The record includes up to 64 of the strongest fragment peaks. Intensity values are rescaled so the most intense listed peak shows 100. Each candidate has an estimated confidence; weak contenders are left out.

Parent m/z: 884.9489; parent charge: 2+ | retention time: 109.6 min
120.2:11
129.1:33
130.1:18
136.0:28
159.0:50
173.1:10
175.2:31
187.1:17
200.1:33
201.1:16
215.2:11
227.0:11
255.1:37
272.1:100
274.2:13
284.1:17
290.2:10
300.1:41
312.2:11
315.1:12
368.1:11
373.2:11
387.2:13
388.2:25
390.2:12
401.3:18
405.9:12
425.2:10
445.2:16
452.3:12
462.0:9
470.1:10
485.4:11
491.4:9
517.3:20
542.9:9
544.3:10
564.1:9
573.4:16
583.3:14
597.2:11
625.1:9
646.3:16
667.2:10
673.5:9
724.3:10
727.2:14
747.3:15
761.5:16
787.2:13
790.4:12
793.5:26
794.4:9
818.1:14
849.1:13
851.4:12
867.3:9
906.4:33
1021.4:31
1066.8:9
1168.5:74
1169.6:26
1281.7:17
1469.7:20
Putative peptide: WITSIFDLFEENVR, almost certain
Molecular formula: C83H121N19O24
Calculated monoisotopic mass: 1767.8832 Da
Precursor error: +0.0 ppm
Bonds covered: 12 of 13
Stretches of unproven order: W1-I2
Fragment annotation:
120.2:11 = unassigned
129.1:33 = unassigned
130.1:18 = unassigned
136.0:28 = unassigned
159.0:50 = unassigned
173.1:10 = unassigned
175.2:31 = y1
187.1:17 = unassigned
200.1:33 = unassigned
201.1:16 = unassigned
215.2:11 = unassigned
227.0:11 = unassigned
255.1:37 = unassigned
272.1:100 = a2
274.2:13 = y2
284.1:17 = unassigned
290.2:10 = unassigned
300.1:41 = b2
312.2:11 = unassigned
315.1:12 = unassigned
368.1:11 = unassigned
373.2:11 = a3
387.2:13 = unassigned
388.2:25 = y3
390.2:12 = unassigned
401.3:18 = b3
405.9:12 = unassigned
425.2:10 = unassigned
445.2:16 = unassigned
452.3:12 = unassigned
462.0:9 = unassigned
470.1:10 = unassigned
485.4:11 = unassigned
491.4:9 = unassigned
517.3:20 = y4
542.9:9 = unassigned
544.3:10 = unassigned
564.1:9 = unassigned
573.4:16 = a5
583.3:14 = b5-H2O
597.2:11 = unassigned
625.1:9 = unassigned
646.3:16 = y5
667.2:10 = unassigned
673.5:9 = unassigned
724.3:10 = unassigned
727.2:14 = unassigned
747.3:15 = unassigned
761.5:16 = unassigned
787.2:13 = unassigned
790.4:12 = unassigned
793.5:26 = y6
794.4:9 = y6 iso1
818.1:14 = unassigned
849.1:13 = unassigned
851.4:12 = unassigned
867.3:9 = unassigned
906.4:33 = y7
1021.4:31 = y8
1066.8:9 = unassigned
1168.5:74 = y9
1169.6:26 = y9 iso1
1281.7:17 = y10
1469.7:20 = y12

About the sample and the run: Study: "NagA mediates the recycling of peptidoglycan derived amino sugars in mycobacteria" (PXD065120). Material from Mycolicibacterium smegmatis was analysed. Sample details: material: whole cells; medium: Middlebrook 7H9; time: mid-exponential phase (OD600 0.8); genotype: nagA deletion mutant. Proteins were proteolysed with trypsin. Data were collected on Orbitrap Fusion. Fragments were measured at unit resolution, so match them within 0.5 m/z.